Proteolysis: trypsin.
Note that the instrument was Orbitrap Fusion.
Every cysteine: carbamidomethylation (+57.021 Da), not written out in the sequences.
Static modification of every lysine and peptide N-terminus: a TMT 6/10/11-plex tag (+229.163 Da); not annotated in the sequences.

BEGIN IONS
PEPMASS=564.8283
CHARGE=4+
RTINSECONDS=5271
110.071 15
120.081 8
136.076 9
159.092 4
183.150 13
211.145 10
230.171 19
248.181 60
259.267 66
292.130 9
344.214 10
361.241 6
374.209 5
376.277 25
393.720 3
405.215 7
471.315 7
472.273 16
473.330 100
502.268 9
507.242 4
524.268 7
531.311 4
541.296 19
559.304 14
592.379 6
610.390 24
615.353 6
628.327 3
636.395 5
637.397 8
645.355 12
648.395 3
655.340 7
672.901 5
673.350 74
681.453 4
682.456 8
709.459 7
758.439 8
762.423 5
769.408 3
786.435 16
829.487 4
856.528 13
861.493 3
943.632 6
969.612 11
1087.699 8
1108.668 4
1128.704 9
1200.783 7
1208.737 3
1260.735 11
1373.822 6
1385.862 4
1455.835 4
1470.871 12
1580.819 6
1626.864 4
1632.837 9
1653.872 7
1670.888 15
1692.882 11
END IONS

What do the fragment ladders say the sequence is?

From precursor m/z 564.8283 and charge 4+, the neutral mass comes to 2255.284 Da.

The y series goes from the C-terminus, and its starting value is water plus a proton (19.018):
y1 376.277: +357.259 = K(+229.16)
y2 473.330: +97.053 = P
y3 610.390: +137.060 = H
y4 709.459: +99.069 = V
y5 856.528: +147.069 = F
y6 969.612: +113.084 = L/I
y8 1260.735: +291.123 = possibly Q + Y
y9 1373.822: +113.087 = L/I
y10 1470.871: +97.049 = P
MH+ minus the last y ion: 785.42 = a gap (residues unknown)

Starting from a proton (1.007), the b series reads from the N-terminus:
b1 344.214: +343.207 = N with the terminal +229.16
b2 472.273: +128.059 = Q
b3 559.304: +87.031 = S
b4 673.350: +114.046 = N
b5 786.435: +113.085 = L/I

Putting the steps together: NQSNLPL[gap 291.123]LFVHPK. This is not a full sequence. L is written for L/I.

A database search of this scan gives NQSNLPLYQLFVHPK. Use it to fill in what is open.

291.123: YQ, 291.122 by calculation
Peptide mass: 2255.283 Da (calculated).

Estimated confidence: confident
Peak annotations:
110.071	Imm-H
120.081	Imm-F
136.076	Imm-Y
183.150	int(LP-CO)
211.145	int(LP)
230.171	intact tag
292.130	int(YQ)
344.214	b1+
374.209	int(PLY)
376.277	y1+
405.215	int(LYQ)
472.273	b2+
473.330	y2+
502.268	int(PLYQ)
531.311	a3+
541.296	b3-H2O+
559.304	b3+
592.379	y3-H2O+
610.390	y3+
615.353	int(PLYQL)
645.355	a4+
655.340	b4-H2O+
673.350	b4+
709.459	y4+
758.439	a5+
762.423	int(PLYQLF)
769.408	b5-NH3+
786.435	b5+
856.528	y5+
969.612	y6+
1260.735	y8+
1373.822	y9+
1470.871	y10+